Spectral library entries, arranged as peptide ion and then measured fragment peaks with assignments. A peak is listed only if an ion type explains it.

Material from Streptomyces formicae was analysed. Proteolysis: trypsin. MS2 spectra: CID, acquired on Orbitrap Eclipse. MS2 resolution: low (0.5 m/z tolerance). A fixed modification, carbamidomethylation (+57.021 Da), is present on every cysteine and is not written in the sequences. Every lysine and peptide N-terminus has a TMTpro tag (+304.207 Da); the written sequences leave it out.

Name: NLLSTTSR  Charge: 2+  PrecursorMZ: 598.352
419.3 [15] b1; 446.3 [13] y4-H2O; 532.5 [21] b2;
534.3 [8] y5-NH3; 551.3 [11] y5; 589.4 [100] parent-H2O^2;
645.5 [23] b3; 664.4 [14] y6; 732.3 [19] b4;
777.4 [14] y7; 816.4 [9] b5-NH3; 833.5 [13] b5;
934.5 [17] b6; 1021.6 [15] b7
Assignment confidence: 99%

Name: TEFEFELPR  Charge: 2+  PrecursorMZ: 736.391
385.3 [33] y3; 535.3 [22] b2; 661.4 [71] y5;
727.5 [72] parent-H2O^2; 811.4 [76] b4; 812.3 [14] b4 iso1;
937.5 [44] y7; 958.5 [13] b5; 1066.5 [23] y8;
1087.5 [100] b6; 1200.6 [48] b7; 1297.6 [15] b8
Assignment confidence: 99%

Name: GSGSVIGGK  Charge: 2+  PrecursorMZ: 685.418
362.2 [9] b1; 449.2 [11] b2; 451.3 [12] y1;
506.4 [5] b3; 508.4 [20] y2; 565.3 [100] y3;
566.2 [7] y3 iso1; 575.2 [4] b4-H2O; 593.3 [28] b4;
674.4 [11] b5-H2O; 676.5 [75] parent-H2O^2; 678.4 [41] y4;
679.3 [5] y4 iso1; 692.3 [33] b5; 693.3 [4] b5 iso1;
777.5 [17] y5; 805.5 [79] b6; 806.5 [8] b6 iso1;
862.5 [20] b7; 863.4 [4] b7 iso1; 864.5 [11] y6;
919.5 [10] b8; 921.5 [11] y7; 1008.5 [15] y8
Assignment confidence: 99%

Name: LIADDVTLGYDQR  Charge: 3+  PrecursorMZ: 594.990
303.1 [5] y2; 426.7 [9] y7^2; 466.2 [24] b6^2;
507.8 [21] b7-H2O^2; 516.8 [38] b7^2; 564.3 [100] b8-H2O^2;
573.3 [15] b8^2; 581.3 [24] y4; 582.2 [6] y4 iso1;
638.3 [76] y5; 639.2 [21] y5 iso1; 751.3 [7] y6;
752.5 [4] y6 iso1; 832.6 [13] b5; 833.4 [3] b5 iso1;
852.4 [16] y7; 853.3 [8] y7 iso1; 931.5 [10] b6;
1014.5 [9] b7-H2O; 1032.5 [8] b7; 1033.6 [5] b7 iso1
Assignment confidence: 99%